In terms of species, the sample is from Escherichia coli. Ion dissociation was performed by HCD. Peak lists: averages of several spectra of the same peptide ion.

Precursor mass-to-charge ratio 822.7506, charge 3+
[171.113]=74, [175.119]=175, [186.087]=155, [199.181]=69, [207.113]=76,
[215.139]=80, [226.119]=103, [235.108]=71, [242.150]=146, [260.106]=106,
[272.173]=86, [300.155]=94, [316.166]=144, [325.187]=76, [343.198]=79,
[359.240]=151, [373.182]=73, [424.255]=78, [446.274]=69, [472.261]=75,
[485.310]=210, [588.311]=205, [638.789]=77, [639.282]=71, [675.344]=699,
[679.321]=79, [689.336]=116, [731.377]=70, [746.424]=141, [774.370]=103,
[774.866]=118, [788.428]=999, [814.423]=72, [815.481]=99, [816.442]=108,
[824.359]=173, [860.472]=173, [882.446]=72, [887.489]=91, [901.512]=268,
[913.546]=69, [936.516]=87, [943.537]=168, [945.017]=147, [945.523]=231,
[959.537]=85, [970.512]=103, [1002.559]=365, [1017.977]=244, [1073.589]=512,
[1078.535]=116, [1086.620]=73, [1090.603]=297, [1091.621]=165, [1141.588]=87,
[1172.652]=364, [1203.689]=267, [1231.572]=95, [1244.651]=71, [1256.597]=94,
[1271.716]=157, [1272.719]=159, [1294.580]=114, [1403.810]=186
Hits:
#1 ANYS(fo)NPPAHGASVVATILSNDALR: high
#2 ANYSNPPAHGAS(fo)VVATILSNDALR: very low
Theoretical neutral mass: 2465.2299 Da | Intensity explained: 46% | Bond coverage: 11 of 23 | Protein match: Aspartate aminotransferase (aspC, P00509) | Protein positions: 281-304
Marked peaks for the first candidate:
* 788.428 = y7
* 675.344 = y6
* 1073.589 = y10
* 1002.559 = y9
* 901.512 = y8
* 945.523 = y19^2+i
* 588.311 = y5
* 175.119 = y1
* 186.087 = b2
* 359.240 = y3
* 945.017 = y19^2
* 774.866 = b16-H2O^2+i
* 1294.580 = b13
* 774.370 = b16-H2O^2
* 300.155 = internal DAL
* 887.489 = y18-H2O^2
* 215.139 = internal TI
* 638.789 = b13-H2O^2
* 171.113 = internal VA
* 639.282 = b13-NH3^2